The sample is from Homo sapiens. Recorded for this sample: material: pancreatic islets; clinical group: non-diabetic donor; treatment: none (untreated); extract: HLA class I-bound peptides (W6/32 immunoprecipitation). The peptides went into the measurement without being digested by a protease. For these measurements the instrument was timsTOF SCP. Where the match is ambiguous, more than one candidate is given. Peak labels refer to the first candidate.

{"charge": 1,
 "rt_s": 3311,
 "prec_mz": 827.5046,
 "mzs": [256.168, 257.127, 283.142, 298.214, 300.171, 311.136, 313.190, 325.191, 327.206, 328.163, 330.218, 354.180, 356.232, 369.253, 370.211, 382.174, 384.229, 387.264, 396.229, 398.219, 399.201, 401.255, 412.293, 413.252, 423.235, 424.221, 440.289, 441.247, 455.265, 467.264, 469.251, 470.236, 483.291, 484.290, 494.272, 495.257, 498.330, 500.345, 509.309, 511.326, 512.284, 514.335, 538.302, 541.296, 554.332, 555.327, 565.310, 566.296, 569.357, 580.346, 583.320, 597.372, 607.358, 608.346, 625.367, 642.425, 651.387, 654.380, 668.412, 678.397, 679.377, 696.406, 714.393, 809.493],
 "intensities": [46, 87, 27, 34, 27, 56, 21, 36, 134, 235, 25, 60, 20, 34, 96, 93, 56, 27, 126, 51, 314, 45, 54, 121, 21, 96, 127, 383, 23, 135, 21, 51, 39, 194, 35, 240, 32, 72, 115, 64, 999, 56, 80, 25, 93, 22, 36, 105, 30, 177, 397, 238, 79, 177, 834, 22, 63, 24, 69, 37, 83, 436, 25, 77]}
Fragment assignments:
  387.264 y4
  500.345 y5 +I
  642.425 y7 +AA
  257.127 b3 +GQA
  328.163 b4 +A
  441.247 b5 +I
  512.284 b6 +A
  625.367 b7 +I
  696.406 b8 +A
  298.214 y3-H2O
  369.253 y4-H2O
  311.136 b4-NH3
  423.235 b5-H2O
  424.221 b5-NH3
  494.272 b6-H2O
  495.257 b6-NH3
  607.358 b7-H2O
  608.346 b7-NH3
  678.397 b8-H2O
  679.377 b8-NH3
  300.171 a4
  413.252 a5
  484.290 a6
  597.372 a7
  668.412 a8
  809.493 parent-H2O
  256.168 int AAI
  327.206 int AAIA
  384.229 int QAAI
Candidate peptides:
- GQAAIAIAL, probable, 95%
PTMs: none; Molecular formula: C37H66N10O11; Theoretical neutral mass: 826.4913 Da; Error: +7.3 ppm; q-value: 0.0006; Protein match: Fatty acid synthase (FASN, P49327); Species: Homo sapiens; Neutral mass: 826.497 Da; Order taken from the database: G1-Q2